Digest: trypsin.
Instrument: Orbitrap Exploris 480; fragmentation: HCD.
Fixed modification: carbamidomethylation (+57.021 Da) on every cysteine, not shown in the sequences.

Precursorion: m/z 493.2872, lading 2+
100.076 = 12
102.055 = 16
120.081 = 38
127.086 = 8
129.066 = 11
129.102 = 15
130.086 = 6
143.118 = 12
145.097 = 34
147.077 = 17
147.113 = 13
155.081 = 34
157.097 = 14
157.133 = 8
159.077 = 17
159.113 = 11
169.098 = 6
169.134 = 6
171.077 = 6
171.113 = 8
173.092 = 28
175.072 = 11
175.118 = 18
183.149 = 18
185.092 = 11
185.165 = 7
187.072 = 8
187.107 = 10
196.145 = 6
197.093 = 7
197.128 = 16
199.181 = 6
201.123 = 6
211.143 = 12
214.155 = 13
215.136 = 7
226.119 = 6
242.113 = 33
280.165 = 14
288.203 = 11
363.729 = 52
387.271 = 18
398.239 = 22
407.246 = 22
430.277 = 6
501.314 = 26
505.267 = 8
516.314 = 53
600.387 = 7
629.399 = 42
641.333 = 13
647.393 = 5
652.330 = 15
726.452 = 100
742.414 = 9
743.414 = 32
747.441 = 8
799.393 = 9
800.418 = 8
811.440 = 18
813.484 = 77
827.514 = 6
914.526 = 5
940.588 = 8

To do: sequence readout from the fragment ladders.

From precursor m/z 493.2872 and charge 2+, the neutral mass comes to 984.560 Da.

y series | from C-terminus | start H2O + H+ (19.018):
y1 175.118: +156.100 = R
y2 288.203: +113.085 = L/I
y3 387.271: +99.068 = V
y4 516.314: +129.043 = E
y5 629.399: +113.085 = L/I
y6 726.452: +97.053 = P
y7 813.484: +87.032 = S
y8 914.526: +101.042 = T
The gap from the last y ion to the whole peptide (MH+) is 71.04, which corresponds to A

Sequence matched: ATSPLEVLR (theoretical mass 984.560 Da). Caveat: nothing in these steps tells L from I.

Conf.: very strong, 99%
Fragment assignments:
* 102.055 = imm E
* 145.097 = a2
* 155.081 = b2-H2O
* 157.097 = internal SP-CO
* 173.092 = b2
* 175.118 = y1
* 183.149 = internal PL-CO
* 185.092 = internal SP
* 211.143 = internal PL
* 242.113 = b3-H2O
* 288.203 = y2
* 363.729 = y6++
* 387.271 = y3
* 398.239 = y7-H2O++
* 407.246 = y7++
* 516.314 = y4
* 629.399 = y5
* 726.452 = y6
* 813.484 = y7
* 914.526 = y8
Further peaks fit a co-eluting peptide: VSPQKLNLVAAAIR [z=3] - b2 187.107, y4 430.277, y5 501.314, y6 600.387, y8 827.514, y9 940.588